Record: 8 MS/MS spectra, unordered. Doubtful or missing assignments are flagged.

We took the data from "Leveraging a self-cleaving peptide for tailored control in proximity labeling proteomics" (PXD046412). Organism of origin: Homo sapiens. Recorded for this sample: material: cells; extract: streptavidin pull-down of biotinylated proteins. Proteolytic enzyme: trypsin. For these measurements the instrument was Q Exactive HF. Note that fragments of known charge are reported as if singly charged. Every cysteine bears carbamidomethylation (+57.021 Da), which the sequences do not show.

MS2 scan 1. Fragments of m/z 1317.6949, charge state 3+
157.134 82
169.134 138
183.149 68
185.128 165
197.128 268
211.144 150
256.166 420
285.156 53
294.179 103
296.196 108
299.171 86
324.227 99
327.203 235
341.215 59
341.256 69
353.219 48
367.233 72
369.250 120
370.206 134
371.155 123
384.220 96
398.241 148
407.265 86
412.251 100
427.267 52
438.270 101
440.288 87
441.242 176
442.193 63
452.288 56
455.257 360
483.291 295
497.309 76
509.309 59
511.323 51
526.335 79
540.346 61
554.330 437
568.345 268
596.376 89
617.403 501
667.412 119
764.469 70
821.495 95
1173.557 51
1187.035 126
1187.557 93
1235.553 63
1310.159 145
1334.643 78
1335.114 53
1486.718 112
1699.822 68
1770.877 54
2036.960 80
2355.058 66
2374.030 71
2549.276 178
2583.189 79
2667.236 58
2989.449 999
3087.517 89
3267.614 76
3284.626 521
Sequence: AIAIAAGVPVVPGTDAPITSLHEAHEFSNTYGFPIIFK
Confidence: 90%
Monoisotopic mass: 3950.0618 Da; Explained intensity: 62%; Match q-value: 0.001; Protein match: Pyruvate carboxylase, mitochondrial (PC, P11498); Order taken from the database: A1-I2, P12-D15, A16-L21, H22-E23, H25-Y31, G32-F33, P34-I35, F37-K38
What each peak is:
157.134 82 a2
169.134 138 internal VP-CO
183.149 68 internal PI-CO
185.128 165 b2
197.128 268 internal VP
211.144 150 internal PI
256.166 420 b3
285.156 53 n/a
294.179 103 y2
296.196 108 internal VPV
299.171 86 internal AAGV
324.227 99 internal PII
327.203 235 internal AIAA
341.215 59 n/a
341.256 69 a4
353.219 48 internal GVPV
367.233 72 n/a
369.250 120 b4
370.206 134 n/a
371.155 123 internal PGTD
384.220 96 n/a
398.241 148 n/a
407.265 86 y3
412.251 100 n/a
427.267 52 n/a
438.270 101 n/a
440.288 87 b5
441.242 176 n/a
442.193 63 internal PGTDA
452.288 56 n/a
455.257 360 n/a
483.291 295 n/a
497.309 76 n/a
509.309 59 n/a
511.323 51 b6
526.335 79 n/a
540.346 61 a7
554.330 437 n/a
568.345 268 b7
596.376 89 n/a
617.403 501 y5
667.412 119 b8
764.469 70 b9
821.495 95 y7
1173.557 51 n/a
1187.035 126 n/a
1187.557 93 n/a
1235.553 63 n/a
1310.159 145 y23++
1334.643 78 n/a
1335.114 53 n/a
1486.718 112 y27-NH3++
1699.822 68 y14
1770.877 54 y15
2036.960 80 y17
2355.058 66 n/a
2374.030 71 n/a
2549.276 178 n/a
2583.189 79 n/a
2667.236 58 n/a
2989.449 999 y27
3087.517 89 n/a
3267.614 76 y30-NH3
3284.626 521 y30

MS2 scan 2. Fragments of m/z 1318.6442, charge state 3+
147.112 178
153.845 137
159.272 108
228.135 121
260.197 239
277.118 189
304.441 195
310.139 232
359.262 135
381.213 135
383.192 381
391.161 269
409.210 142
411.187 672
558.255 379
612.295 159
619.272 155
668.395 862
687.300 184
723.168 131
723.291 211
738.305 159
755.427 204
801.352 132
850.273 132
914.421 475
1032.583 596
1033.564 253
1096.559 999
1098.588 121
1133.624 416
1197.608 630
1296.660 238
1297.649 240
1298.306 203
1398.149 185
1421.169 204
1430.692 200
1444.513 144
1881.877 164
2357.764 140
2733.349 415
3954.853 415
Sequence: [Gln->pyro-Glu]-QEAVFENLDKPGETQVISYEM[Oxidation]LHVTPPM[Oxidation]SPPDVLK
Confidence: 90%
Monoisotopic mass: 3952.9115 Da; Explained intensity: 59%; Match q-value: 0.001; Protein match: Sulfide:quinone oxidoreductase, mitochondrial (SQOR, Q9Y6N5); Order taken from the database: Q1-V4, D9-V24, P26-M28, P30-D32
What each peak is:
147.112 178 y1
153.845 137 n/a
159.272 108 n/a
228.135 121 internal NL
260.197 239 y2
277.118 189 internal FE
304.441 195 n/a
310.139 232 internal PPD
359.262 135 y3
381.213 135 n/a
383.192 381 a4
391.161 269 internal FEN
409.210 142 n/a
411.187 672 b4
558.255 379 b5
612.295 159 internal PGETQV
619.272 155 n/a
668.395 862 y6
687.300 184 b6
723.168 131 n/a
723.291 211 n/a
738.305 159 n/a
755.427 204 y7
801.352 132 b7
850.273 132 n/a
914.421 475 b8
1032.583 596 n/a
1033.564 253 n/a
1096.559 999 y10
1098.588 121 n/a
1133.624 416 y11-CH4SO
1197.608 630 y11
1296.660 238 n/a
1297.649 240 n/a
1298.306 203 n/a
1398.149 185 n/a
1421.169 204 b25-NH3++
1430.692 200 n/a
1444.513 144 n/a
1881.877 164 n/a
2357.764 140 n/a
2733.349 415 n/a
3954.853 415 n/a

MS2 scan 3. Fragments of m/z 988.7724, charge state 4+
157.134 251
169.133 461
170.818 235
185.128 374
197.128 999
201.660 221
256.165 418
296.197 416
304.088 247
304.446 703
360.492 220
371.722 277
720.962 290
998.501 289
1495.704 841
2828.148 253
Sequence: VPRNEFGNVYLFLPSMMPIGCVQLNLPNLHRVAR
Confidence: 60%
Alternatives: AIAIAAGVPVVPGTDAPITSLHEAHEFSNTYGFPIIFK with an M+1 precursor (confidence 10%); other (confidence 30%)
What each peak is, assuming the first:
157.134 251 n/a
169.133 461 a2
170.818 235 n/a
185.128 374 n/a
197.128 999 b2
201.660 221 n/a
256.165 418 n/a
296.197 416 n/a
304.088 247 n/a
304.446 703 n/a
360.492 220 n/a
371.722 277 n/a
720.962 290 n/a
998.501 289 b17++
1495.704 841 n/a
2828.148 253 n/a

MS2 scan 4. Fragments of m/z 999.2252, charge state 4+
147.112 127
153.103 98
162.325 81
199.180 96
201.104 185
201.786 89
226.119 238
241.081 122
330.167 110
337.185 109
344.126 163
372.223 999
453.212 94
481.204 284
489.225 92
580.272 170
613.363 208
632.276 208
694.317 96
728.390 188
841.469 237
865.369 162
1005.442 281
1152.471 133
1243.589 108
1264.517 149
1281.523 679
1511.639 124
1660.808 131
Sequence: [Acetyl]-ATEHVNGNGTEEPMDTTSAVIHSENFQTLLDAGLPQK
Confidence: 90%
Monoisotopic mass: 3992.8698 Da; Explained intensity: 77%; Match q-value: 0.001; Protein match: Heterogeneous nuclear ribonucleoprotein Q (SYNCRIP, O60506); Order taken from the database: A1-H4, G7-N8, G9-E11, P13-L29, A32-L34, P35-Q36
What each peak is:
147.112 127 y1
153.103 98 n/a
162.325 81 n/a
199.180 96 n/a
201.104 185 n/a
201.786 89 n/a
226.119 238 internal PQ
241.081 122 n/a
330.167 110 n/a
337.185 109 n/a
344.126 163 internal PMD
372.223 999 y3
453.212 94 n/a
481.204 284 b4
489.225 92 n/a
580.272 170 b5
613.363 208 y6
632.276 208 b12-H2O++
694.317 96 b6
728.390 188 y7
841.469 237 y8
865.369 162 b8
1005.442 281 b10-H2O
1152.471 133 b11
1243.589 108 n/a
1264.517 149 b12-NH3
1281.523 679 b12
1511.639 124 b28-H2O++
1660.808 131 n/a

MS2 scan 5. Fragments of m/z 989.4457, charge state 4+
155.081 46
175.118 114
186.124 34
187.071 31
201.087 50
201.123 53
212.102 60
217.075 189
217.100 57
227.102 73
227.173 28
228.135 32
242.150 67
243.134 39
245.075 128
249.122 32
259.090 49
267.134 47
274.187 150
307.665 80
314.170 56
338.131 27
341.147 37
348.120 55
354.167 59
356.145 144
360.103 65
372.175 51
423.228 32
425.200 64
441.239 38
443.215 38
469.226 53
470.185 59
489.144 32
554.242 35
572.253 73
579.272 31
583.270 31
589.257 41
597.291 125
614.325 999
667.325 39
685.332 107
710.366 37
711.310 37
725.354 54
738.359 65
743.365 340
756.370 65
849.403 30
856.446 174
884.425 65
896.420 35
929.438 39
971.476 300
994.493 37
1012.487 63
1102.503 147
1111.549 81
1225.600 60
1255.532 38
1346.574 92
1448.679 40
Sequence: EELAELAQQVNPEEIQLGEDEDEDEMDLEPNEVR
Confidence: 99%
Monoisotopic mass: 3953.7484 Da; Explained intensity: 83%; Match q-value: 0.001; Protein match: Pre-mRNA-splicing factor SYF1 (XAB2, Q9HCS7); Order taken from the database: P12-E23, D24-E25, P30-E32
What each peak is:
155.081 46 n/a
175.118 114 y1
186.124 34 n/a
187.071 31 internal GE
201.087 50 internal AE
201.123 53 n/a
212.102 60 internal NP
217.075 189 n/a
217.100 57 n/a
227.102 73 internal PE
227.173 28 n/a
228.135 32 internal QV
242.150 67 internal IQ
243.134 39 internal EL
245.075 128 internal ED
249.122 32 n/a
259.090 49 b2
267.134 47 n/a
274.187 150 y2
307.665 80 y5++
314.170 56 internal ELA
338.131 27 internal PEE-H2O
341.147 37 internal NPE
348.120 55 n/a
354.167 59 b3-H2O
356.145 144 internal PEE
360.103 65 internal DED
372.175 51 b3
423.228 32 n/a
425.200 64 b4-H2O
441.239 38 n/a
443.215 38 b4
469.226 53 internal PEEI
470.185 59 internal NPEE
489.144 32 internal EDED
554.242 35 b5-H2O
572.253 73 b5
579.272 31 n/a
583.270 31 n/a
589.257 41 n/a
597.291 125 y5-NH3
614.325 999 y5
667.325 39 b6-H2O
685.332 107 b6
710.366 37 internal PEEIQL
711.310 37 n/a
725.354 54 y6-H2O
738.359 65 b7-H2O
743.365 340 y6
756.370 65 b7
849.403 30 n/a
856.446 174 y7
884.425 65 b8
896.420 35 n/a
929.438 39 n/a
971.476 300 y8
994.493 37 b9-H2O
1012.487 63 b9
1102.503 147 y9
1111.549 81 b10
1225.600 60 b11
1255.532 38 n/a
1346.574 92 y11
1448.679 40 n/a

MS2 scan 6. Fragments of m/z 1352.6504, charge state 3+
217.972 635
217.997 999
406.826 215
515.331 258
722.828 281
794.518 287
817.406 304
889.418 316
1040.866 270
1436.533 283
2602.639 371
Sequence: M[Oxidation]HSTVDCNGVVSLVGGPSVPTSPVGQLLPEGTTTETEMR
Confidence: 35%
Alternatives: MHSTVDCNGVVSLVGGPSVPTSPVGQLLPEGTTTETEM[Oxidation]R (confidence 25%); other (confidence 40%)
What each peak is, assuming the first: none made

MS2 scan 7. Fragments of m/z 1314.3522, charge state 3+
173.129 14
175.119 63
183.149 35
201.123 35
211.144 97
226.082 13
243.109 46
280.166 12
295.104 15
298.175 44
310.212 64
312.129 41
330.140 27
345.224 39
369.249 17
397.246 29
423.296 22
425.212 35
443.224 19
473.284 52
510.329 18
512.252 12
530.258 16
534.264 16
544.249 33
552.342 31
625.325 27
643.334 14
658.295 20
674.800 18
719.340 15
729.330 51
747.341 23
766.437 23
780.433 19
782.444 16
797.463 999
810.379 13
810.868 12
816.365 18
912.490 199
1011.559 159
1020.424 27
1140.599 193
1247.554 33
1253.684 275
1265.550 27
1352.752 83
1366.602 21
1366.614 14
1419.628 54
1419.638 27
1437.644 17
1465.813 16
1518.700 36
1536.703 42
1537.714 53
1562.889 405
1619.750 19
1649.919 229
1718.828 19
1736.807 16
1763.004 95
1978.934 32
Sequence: unassigned

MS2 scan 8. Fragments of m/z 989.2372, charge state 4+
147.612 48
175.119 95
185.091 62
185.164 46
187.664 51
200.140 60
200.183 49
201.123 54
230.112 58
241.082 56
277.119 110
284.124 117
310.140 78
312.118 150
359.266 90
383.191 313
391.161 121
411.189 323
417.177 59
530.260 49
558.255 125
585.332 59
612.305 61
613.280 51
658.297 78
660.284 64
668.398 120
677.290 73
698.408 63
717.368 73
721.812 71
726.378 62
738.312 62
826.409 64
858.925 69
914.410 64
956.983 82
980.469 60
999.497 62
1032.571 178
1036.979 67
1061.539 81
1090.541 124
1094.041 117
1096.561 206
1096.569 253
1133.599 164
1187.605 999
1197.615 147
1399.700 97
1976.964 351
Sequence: [Gln->pyro-Glu]-QEAVFENLDKPGETQVISYEM[Oxidation]LHVTPPM[Oxidation]SPPDVLK
Confidence: 90%
Monoisotopic mass: 3952.9115 Da; Explained intensity: 36%; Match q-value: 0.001; Protein match: Sulfide:quinone oxidoreductase, mitochondrial (SQOR, Q9Y6N5); Order taken from the database: Q1-E2, E6-L22, H23-V24, P26-S29, P30-D32, V33-K35
What each peak is:
147.612 48 n/a
175.119 95 n/a
185.091 62 n/a
185.164 46 n/a
187.664 51 n/a
200.140 60 n/a
200.183 49 n/a
201.123 54 n/a
230.112 58 n/a
241.082 56 b2
277.119 110 n/a
284.124 117 a3
310.140 78 internal PPD
312.118 150 b3
359.266 90 y3
383.191 313 a4
391.161 121 internal FEN
411.189 323 b4
417.177 59 n/a
530.260 49 a5
558.255 125 b5
585.332 59 n/a
612.305 61 n/a
613.280 51 n/a
658.297 78 n/a
660.284 64 n/a
668.398 120 y6
677.290 73 n/a
698.408 63 n/a
717.368 73 y13++
721.812 71 n/a
726.378 62 n/a
738.312 62 n/a
826.409 64 n/a
858.925 69 n/a
914.410 64 n/a
956.983 82 n/a
980.469 60 n/a
999.497 62 n/a
1032.571 178 y10-CH4SO
1036.979 67 n/a
1061.539 81 n/a
1090.541 124 n/a
1094.041 117 n/a
1096.561 206 n/a
1096.569 253 y10
1133.599 164 n/a
1187.605 999 n/a
1197.615 147 y11
1399.700 97 n/a
1976.964 351 n/a